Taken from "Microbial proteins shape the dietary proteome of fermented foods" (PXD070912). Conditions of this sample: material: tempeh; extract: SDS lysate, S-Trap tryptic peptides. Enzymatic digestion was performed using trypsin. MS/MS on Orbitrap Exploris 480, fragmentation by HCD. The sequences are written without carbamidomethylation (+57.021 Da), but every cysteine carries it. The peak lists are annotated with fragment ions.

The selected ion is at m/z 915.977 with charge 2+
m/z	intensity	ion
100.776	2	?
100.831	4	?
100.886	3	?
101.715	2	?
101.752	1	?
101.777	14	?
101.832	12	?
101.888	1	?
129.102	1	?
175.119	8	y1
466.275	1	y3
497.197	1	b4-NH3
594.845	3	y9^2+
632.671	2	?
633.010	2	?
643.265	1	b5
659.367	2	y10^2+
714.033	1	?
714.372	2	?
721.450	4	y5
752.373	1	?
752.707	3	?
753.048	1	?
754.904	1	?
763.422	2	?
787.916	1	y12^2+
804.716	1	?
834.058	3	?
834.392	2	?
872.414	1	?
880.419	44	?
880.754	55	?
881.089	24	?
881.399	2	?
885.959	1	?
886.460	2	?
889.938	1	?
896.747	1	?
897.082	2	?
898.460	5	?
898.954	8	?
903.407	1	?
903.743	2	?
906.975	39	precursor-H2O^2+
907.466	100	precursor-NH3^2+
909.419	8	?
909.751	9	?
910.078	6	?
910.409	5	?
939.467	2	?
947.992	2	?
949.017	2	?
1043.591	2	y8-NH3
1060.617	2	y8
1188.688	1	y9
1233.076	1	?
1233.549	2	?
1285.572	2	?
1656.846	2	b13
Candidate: QQQEEQPLEVRKYR
Match confidence: 0.99
Other possibilities: none
Mods: none
Elemental formula: C78H127N25O26
Intensity explained: 40%
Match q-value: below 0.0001
Observed mass: 1829.939 Da
Residues the ladder does not order: Q3-E4, P7-E9, V10-R11, K12-Y13